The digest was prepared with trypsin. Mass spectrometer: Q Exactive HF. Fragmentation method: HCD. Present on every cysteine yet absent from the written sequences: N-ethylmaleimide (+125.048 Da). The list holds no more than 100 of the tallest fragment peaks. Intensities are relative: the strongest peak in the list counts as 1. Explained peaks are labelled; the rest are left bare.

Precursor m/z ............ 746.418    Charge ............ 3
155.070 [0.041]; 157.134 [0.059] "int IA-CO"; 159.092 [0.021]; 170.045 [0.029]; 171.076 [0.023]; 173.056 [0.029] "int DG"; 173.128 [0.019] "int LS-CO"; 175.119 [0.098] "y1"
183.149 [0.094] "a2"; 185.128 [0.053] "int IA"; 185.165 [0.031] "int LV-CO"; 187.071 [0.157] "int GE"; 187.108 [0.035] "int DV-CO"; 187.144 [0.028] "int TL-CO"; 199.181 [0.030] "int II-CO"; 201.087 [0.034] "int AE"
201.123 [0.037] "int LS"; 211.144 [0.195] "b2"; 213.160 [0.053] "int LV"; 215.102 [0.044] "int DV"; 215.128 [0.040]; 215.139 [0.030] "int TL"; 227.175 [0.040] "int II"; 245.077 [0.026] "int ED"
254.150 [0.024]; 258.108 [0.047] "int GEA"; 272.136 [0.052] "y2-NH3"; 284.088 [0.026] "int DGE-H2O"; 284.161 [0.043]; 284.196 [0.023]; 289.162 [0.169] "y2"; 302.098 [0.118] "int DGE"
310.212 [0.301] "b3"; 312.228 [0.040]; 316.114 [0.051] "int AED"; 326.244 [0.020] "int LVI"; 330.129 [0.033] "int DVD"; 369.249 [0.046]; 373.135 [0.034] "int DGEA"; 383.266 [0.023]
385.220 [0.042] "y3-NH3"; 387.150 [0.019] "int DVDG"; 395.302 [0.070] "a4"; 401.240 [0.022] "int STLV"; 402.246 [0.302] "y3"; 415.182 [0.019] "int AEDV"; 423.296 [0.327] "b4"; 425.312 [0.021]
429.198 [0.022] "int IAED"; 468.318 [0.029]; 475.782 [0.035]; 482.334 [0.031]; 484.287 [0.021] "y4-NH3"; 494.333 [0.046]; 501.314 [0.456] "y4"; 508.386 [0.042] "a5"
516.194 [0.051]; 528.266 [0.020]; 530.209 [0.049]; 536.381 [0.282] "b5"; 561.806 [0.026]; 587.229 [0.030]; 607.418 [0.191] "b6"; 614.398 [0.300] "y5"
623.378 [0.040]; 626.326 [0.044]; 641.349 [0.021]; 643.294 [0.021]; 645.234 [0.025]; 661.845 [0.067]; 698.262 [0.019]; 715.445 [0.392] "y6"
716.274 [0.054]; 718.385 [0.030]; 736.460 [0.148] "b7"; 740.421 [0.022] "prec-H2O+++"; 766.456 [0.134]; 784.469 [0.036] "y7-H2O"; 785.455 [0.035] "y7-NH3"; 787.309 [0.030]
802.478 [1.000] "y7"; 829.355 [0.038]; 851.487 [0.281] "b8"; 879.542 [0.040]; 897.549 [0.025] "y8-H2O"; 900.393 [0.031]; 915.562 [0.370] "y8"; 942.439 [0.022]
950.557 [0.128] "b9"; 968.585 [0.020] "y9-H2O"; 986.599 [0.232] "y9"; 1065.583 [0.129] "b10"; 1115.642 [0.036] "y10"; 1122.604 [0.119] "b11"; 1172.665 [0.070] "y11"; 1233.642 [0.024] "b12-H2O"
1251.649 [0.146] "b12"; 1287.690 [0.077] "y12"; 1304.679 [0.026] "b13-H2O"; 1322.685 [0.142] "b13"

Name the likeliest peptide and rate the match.
PLVIIAEDVDGEALSTLVLNR - 0.99

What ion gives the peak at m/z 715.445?
At m/z 715.445 the ion is y6, which denotes the last 6 residues (TLVLNR), charge 1+.